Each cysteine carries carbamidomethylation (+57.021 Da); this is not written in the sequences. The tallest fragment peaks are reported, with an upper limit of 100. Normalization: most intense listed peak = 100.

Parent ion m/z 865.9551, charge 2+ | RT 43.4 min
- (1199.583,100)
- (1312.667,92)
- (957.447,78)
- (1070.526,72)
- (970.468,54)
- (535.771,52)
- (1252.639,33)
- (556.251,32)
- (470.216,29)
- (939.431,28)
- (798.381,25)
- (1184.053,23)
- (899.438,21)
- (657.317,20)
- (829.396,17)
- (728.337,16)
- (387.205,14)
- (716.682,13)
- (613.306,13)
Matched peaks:
798.381: b(7)
899.438: b(8)
970.468: b(9)
1199.583: b(11)
1312.667: b(12)
Leading candidate: LEPGQSWTATQLLSIS (fairly high, 90%)
Modified residues: none
Precursor error: +4.0 ppm
Share of listed intensity explained: 40%
Bonds covered: 5 of 15

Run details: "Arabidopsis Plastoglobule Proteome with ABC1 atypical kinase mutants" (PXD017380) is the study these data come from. Biological source: Arabidopsis thaliana. enzyme=trypsin. Data were collected on Q Exactive.